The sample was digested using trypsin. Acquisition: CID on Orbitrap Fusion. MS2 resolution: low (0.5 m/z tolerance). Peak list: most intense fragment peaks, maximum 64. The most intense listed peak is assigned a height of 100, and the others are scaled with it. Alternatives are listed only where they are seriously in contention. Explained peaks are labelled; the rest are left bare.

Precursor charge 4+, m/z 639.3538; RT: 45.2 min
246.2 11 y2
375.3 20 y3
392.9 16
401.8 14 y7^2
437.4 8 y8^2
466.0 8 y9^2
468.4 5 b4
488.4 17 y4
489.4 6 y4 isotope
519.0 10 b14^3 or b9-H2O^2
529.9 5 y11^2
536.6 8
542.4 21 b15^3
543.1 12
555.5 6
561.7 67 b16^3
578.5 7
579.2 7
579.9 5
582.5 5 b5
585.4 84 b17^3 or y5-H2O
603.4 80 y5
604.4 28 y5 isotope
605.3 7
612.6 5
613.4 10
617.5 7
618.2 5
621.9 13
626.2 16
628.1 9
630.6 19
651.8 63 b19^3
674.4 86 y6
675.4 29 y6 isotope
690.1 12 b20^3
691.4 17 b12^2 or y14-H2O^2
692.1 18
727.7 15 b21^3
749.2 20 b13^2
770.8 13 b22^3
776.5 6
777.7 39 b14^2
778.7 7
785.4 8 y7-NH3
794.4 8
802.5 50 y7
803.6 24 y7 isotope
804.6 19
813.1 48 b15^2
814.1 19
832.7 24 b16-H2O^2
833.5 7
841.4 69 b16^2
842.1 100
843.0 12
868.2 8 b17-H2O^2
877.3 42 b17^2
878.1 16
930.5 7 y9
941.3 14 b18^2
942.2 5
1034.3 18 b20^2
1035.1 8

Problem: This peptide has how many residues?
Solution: 24 residues in total.

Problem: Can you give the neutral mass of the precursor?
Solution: Applying (m/z − 1.00728) × 4 yields 2553.386 Da.

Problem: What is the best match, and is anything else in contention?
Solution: RVVLNKENTTIIDGAGAQADIEAR [0.99]

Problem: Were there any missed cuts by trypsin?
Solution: The number of missed sites is 2: after R1 and K6.